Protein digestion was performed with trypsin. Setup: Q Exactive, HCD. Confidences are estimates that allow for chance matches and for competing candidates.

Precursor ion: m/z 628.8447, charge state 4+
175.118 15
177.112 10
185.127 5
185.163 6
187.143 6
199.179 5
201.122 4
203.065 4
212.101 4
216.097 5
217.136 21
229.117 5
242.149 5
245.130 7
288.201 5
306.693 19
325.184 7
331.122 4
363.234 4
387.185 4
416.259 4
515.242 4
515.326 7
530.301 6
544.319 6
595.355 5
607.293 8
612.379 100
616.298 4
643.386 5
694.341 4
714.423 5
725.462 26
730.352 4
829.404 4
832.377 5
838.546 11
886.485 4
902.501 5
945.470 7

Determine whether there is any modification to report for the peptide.
No modification to report.

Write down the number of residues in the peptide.
Number of residues: 22.

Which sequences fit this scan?
LMSDKEQIQSAIDSQILPNLIR
Assignment confidence: probable
Competing matches: -

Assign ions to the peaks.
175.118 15 y1
177.112 10 ?
185.127 5 int. AI
185.163 6 ?
187.143 6 ?
199.179 5 ?
201.122 4 int. ID-CO
203.065 4 int. SD
212.101 4 int. PN
216.097 5 int. QS
217.136 21 a2
229.117 5 int. ID
242.149 5 int. QI
245.130 7 b2
288.201 5 y2
306.693 19 y5++
325.184 7 int. LPN
331.122 4 int. DSQ
363.234 4 y6++
387.185 4 int. SAID
416.259 4 ?
515.242 4 ?
515.326 7 y4
530.301 6 ?
544.319 6 ?
595.355 5 y5-NH3
607.293 8 b11-H2O++
612.379 100 y5
616.298 4 b11++
643.386 5 ?
694.341 4 ?
714.423 5 ?
725.462 26 y6
730.352 4 b13++
829.404 4 ?
832.377 5 b7
838.546 11 y7
886.485 4 ?
902.501 5 ?
945.470 7 b8